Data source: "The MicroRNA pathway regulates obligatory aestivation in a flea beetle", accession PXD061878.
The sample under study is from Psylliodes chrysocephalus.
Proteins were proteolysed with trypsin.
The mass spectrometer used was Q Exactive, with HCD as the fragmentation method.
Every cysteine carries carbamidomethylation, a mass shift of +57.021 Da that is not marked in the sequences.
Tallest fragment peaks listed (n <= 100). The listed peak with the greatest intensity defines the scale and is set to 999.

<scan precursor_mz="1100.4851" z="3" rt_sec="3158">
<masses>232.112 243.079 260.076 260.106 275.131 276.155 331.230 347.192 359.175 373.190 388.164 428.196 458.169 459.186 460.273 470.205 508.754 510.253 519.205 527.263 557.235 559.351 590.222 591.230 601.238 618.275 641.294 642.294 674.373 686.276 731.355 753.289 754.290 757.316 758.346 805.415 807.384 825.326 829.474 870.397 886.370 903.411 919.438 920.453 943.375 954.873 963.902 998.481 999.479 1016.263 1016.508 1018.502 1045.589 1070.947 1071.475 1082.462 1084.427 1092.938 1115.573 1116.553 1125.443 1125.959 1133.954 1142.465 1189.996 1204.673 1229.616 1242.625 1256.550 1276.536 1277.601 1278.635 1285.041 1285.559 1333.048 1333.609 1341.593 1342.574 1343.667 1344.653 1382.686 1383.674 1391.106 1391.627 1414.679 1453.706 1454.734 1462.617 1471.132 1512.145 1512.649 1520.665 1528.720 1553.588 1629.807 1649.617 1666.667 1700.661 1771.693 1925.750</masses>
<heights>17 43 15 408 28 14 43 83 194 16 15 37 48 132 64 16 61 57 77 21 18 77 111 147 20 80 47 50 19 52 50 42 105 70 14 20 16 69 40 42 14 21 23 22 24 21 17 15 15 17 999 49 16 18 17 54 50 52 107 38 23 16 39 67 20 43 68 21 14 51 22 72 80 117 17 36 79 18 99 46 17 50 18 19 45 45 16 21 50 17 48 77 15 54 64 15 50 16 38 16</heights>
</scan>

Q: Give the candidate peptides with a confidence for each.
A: MQVCVLGDQQHCDEANANNVPNMDVEALK
How sure: secure, 99%

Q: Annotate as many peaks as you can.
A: 232.112 (a2), 243.079 (b2-NH3), 260.106 (b2), 331.230 (y3), 359.175 (b3), 373.190 (internal CVL), 388.164 (internal QVC), 458.169 (internal PNMD), 460.273 (y4), 508.754 (y9++), 519.205 (b4), 557.235 (internal PNMDV), 559.351 (y5), 601.238 (b5-NH3), 618.275 (b5), 674.373 (y6), 686.276 (internal PNMDVE), 731.355 (b6), 805.415 (y7), 886.370 (b15++), 903.411 (b8), 919.438 (y8), 943.375 (b16++), 998.481 (y9-H2O), 999.479 (y9-NH3), 1016.508 (y9), 1084.427 (b19-NH3++), 1092.938 (b19++), 1115.573 (y10), 1133.954 (b20-NH3++), 1142.465 (b20++), 1229.616 (y11), 1256.550 (y22++), 1276.536 (y23-NH3++), 1285.041 (y23++), 1341.593 (y24++), 1343.667 (y12), 1391.106 (y25++), 1414.679 (y13), 1462.617 (y26-NH3++), 1471.132 (y26++), 1512.145 (b27-NH3++), 1512.649 (b27-NH3++ M+1), 1520.665 (b27++), 1528.720 (y14), 1700.661 (b14), 1771.693 (b15)

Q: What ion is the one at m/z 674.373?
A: For m/z 674.373, the assignment is y6: the last 6 residues (DVEALK), charge 1+.

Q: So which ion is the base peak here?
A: The ion observed at m/z 1016.508 is y9. It represents the last 9 residues (PNMDVEALK), charge 1+.